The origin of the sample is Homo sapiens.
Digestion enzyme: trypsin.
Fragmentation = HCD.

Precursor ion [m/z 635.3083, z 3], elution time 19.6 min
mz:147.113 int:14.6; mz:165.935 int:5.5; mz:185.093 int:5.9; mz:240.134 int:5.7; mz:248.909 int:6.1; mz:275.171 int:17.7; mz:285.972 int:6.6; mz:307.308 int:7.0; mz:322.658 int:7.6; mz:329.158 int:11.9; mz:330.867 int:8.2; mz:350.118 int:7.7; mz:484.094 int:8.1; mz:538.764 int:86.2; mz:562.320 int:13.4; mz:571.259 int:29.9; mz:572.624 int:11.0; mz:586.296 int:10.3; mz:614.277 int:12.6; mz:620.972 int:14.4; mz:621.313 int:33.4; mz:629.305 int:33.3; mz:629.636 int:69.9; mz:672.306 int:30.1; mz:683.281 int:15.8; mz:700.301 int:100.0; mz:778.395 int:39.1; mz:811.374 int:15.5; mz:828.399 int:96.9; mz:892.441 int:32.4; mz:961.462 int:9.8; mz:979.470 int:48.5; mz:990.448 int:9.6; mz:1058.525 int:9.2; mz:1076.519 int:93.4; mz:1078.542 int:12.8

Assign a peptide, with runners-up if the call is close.
[+43.0058]-ERNQEKPSNSESSLGAK (firm)

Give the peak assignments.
{"y1": 147.113, "internal-PS": 185.093, "y3": 275.171, "b2": 329.158, "y11 2+": 538.764, "y6": 562.320, "b4": 571.259, "prec-H2O 3+": 629.305, "prec-NH3 3+": 629.636, "a5": 672.306, "b5-NH3": 683.281, "b5": 700.301, "y8": 778.395, "b6-NH3": 811.374, "b6": 828.399, "y9": 892.441, "y10-H2O": 961.462, "y10": 979.470, "y11-H2O": 1058.525, "y11": 1076.519}

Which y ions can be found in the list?
y1, y3, y6, y8, y9, y10 and y11.